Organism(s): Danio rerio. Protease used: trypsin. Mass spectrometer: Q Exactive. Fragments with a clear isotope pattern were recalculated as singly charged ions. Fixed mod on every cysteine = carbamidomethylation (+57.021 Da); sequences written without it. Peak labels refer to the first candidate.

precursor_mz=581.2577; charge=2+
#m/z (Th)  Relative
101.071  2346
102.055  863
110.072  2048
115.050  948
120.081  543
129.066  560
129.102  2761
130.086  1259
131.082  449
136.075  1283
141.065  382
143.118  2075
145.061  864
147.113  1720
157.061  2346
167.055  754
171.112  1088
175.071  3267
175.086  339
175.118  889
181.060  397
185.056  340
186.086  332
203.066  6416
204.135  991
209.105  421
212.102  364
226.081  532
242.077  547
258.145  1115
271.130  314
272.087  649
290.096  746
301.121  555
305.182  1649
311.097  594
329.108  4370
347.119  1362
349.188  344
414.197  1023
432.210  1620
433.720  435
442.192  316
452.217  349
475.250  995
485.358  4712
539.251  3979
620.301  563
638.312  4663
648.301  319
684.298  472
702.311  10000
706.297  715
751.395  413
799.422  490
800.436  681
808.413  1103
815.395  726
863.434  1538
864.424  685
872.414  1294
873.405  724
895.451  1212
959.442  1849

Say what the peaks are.
129.102	y1-H2O
130.086	y1-NH3
136.075	Y immonium
143.118	GI-CO internal
145.061	SG internal
147.113	y1
171.112	GI internal
175.071	a2
185.056	b2-H2O
203.066	b2
204.135	y2
258.145	SGI internal
272.087	b3-H2O
290.096	b3
305.182	y3
329.108	b4-H2O
347.119	b4
442.192	b5-H2O
452.217	y4
475.250	y5-CH4SO
539.251	y5
638.312	y6-CH4SO
684.298	y6-H2O
702.311	y6
751.395	y7-CH4SO
808.413	y8-CH4SO
815.395	y7
872.414	y8
895.451	y9-CH4SO
959.442	y9

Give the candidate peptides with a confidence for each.
SDSGIYSM(+15.99)TGK [confident, 99%]

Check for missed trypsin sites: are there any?
Zero missed sites.

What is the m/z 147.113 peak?
m/z 147.113 is due to y1, that is, the last residue (K), charge 1+.

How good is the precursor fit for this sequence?
From the calculated m/z, 581.2583, an error of -1.0 ppm follows.